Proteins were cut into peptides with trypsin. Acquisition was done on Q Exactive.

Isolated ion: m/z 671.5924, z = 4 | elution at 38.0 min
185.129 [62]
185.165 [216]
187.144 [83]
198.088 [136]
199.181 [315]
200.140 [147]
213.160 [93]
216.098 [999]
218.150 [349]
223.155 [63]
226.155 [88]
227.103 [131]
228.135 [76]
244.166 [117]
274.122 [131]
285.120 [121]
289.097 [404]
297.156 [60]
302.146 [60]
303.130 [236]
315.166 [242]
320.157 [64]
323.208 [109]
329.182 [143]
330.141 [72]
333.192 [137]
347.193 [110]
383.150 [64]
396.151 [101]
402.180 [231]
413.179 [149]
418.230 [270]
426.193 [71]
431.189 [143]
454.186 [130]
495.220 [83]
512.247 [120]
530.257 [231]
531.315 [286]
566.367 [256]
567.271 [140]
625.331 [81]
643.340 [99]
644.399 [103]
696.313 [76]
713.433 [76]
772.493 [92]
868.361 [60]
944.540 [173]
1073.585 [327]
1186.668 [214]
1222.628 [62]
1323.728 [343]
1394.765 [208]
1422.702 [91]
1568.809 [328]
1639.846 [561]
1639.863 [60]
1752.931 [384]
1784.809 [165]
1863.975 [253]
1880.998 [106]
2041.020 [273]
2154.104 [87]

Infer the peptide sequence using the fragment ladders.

Precursor at m/z 671.5924 and 4+, hence neutral mass 2682.340 Da.

y series (read from the C-terminus; start 19.018, water plus a proton):
y2 218.150: +199.132 = a mass that would fit A + K
y3 347.193: +129.043 = E
y4 418.230: +71.037 = A
y5 531.315: +113.085 = L/I
y6 644.399: +113.084 = L/I
y7 772.493: +128.094 = K
y9 944.540: +172.047 = a mass that would fit D + G
y10 1073.585: +129.045 = E
y11 1186.668: +113.083 = L/I
y12 1323.728: +137.060 = H
y13 1394.765: +71.037 = A
y? 1568.809: +174.044 = a gap, left open
y? 1639.846: +71.037 = A
y? 1752.931: +113.085 = L/I
y? 1880.998: +128.067 = Q
y? 2041.020: +160.022 = C(+57.02)
y? 2154.104: +113.084 = L/I
From the last y ion up to MH+: 529.24 = a gap, left open

b series, read from the N-terminus, beginning at a proton (1.007):
b2 216.098: +215.091 = a mass that would fit N + T, or Q + S
b3 303.130: +87.032 = S
b4 431.189: +128.059 = Q
b5 530.257: +99.068 = V
b6 643.340: +113.083 = L/I

Combined: {215.091}SQVLC(+57.02)QLA{174.044}AHLE{172.047}KLLAE{199.132}. These steps give only the mass of each gap. L = Leu or Ile.

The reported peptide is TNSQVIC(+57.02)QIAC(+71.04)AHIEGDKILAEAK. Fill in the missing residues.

TN accounts for the 215.091 gap (calc. 215.091).
C(+71.04) accounts for the 174.044 gap (calc. 174.046).
GD accounts for the 172.047 gap (calc. 172.048).
AK accounts for the 199.132 gap (calc. 199.132).
Peptide mass: 2682.347 Da (calculated).

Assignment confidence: 85%
Peak identities:
int. IA: 185.129
int. VI-CO: 185.165
b2-H2O: 198.088
y2-H2O: 200.140
int. VI: 213.160
b2: 216.098
y2: 218.150
int. QV: 228.135
int. IC(+57.02): 274.122
b3-H2O: 285.120
int. C(+57.02)Q: 289.097
int. SQV-H2O: 297.156
b3: 303.130
int. SQV: 315.166
y3-H2O: 329.182
int. NSQ: 330.141
y3: 347.193
int. C(+71.04)AH: 383.150
int. IC(+57.02)Q: 402.180
b4-H2O: 413.179
y4: 418.230
b4: 431.189
int. AC(+71.04)AH: 454.186
b5-H2O: 512.247
b5: 530.257
y5: 531.315
b6-H2O: 625.331
b6: 643.340
y6: 644.399
y7: 772.493
y9: 944.540
y10: 1073.585
y11: 1186.668
y12: 1323.728
y13: 1394.765
y14: 1568.809
y15: 1639.846
y16: 1752.931
y17-NH3: 1863.975
y17: 1880.998
y18: 2041.020
y19: 2154.104